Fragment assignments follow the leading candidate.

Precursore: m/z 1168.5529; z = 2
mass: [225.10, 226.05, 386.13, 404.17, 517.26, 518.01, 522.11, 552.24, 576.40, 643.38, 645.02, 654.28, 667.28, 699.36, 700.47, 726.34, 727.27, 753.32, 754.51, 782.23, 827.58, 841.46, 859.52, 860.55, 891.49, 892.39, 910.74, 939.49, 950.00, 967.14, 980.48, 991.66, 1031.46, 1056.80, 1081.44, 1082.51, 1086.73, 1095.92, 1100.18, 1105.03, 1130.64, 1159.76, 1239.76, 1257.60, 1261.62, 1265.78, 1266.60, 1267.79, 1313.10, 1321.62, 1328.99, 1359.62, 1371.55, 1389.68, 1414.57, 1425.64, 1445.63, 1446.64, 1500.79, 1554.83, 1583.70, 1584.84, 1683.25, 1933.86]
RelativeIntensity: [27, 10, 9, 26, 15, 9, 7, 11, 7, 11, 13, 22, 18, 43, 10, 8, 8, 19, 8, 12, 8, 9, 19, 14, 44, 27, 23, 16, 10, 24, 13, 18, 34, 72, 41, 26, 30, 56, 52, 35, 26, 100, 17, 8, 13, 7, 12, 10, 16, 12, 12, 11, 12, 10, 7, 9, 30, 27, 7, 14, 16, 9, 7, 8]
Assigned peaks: 225.10 is b2, 386.13 is y3-H2O, 404.17 is y3, 517.26 is y4, 552.24 is b5, 654.28 is y5, 667.28 is b6, 699.36 is b13++, 753.32 is y6, 754.51 is y6 iso1, 782.23 is b7, 939.49 is y8, 967.14 is b18++, 980.48 is b9-H2O, 1031.46 is b19++, 1056.80 is y19++, 1095.92 is b20++, 1100.18 is y20++, 1159.76 is parent-H2O++, 1321.62 is y12-NH3, 1425.64 is y13, 1554.83 is y14, 1583.70 is b15, 1584.84 is b15 iso1
Putative peptide: HSPTEDDESAKAEADVHLKEK
Assignment confidence: 99%
Modifications: none
Mass error: -0.7 ppm
Intensity explained: 50%
Source protein: Microtubule-associated protein 1B (Map1b, P14873)
Position in protein: 966-986
Neutral mass: 2335.091 Da
Order taken from the database: P3-E5, S9-E13, A14-D15

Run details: Sample origin: Mus musculus. Sample conditions: strain: Swiss; material: brain synaptic membrane fraction; time: postnatal day 15; extract: co-immunoprecipitation, on-bead tryptic digest. Enzyme: trypsin. Recorded with HCD fragmentation (instrument: Orbitrap Fusion). Expect fragment mass errors of up to 0.5 m/z.